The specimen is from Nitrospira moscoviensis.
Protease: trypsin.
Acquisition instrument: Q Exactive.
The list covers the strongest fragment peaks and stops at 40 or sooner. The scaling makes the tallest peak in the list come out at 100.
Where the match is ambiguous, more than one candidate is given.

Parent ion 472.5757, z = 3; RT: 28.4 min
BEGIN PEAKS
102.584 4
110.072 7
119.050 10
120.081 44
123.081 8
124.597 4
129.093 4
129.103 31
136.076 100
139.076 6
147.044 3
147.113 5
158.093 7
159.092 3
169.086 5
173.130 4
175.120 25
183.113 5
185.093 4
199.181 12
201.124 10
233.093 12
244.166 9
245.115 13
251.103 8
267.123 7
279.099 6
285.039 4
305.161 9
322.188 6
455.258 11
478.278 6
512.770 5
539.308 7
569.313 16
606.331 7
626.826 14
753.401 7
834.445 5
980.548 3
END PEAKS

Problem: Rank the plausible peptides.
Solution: YDLDRFGAGVFR
Confidence in the match: 0.99
Other candidates: none

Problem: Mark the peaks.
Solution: 120.081 is F immonium, 136.076 is Y immonium, 158.093 is y1-NH3, 175.120 is y1, 251.103 is a2, 279.099 is b2, 305.161 is y2-NH3, 322.188 is y2, 455.258 is y8^2, 478.278 is y4, 512.770 is y9^2, 569.313 is y10^2, 606.331 is y6, 626.826 is y11^2, 753.401 is y7

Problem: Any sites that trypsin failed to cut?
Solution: The peptide has 1, after R5.

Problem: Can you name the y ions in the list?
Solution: y1, y2, y4, y6, y7, y8, y9, y10 and y11.

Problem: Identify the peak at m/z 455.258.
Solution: m/z 455.258, ion y8^2, the last 8 residues (RFGAGVFR), charge 2+.

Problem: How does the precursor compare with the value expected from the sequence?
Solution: From the calculated m/z, 472.5737, an error of +4.2 ppm follows.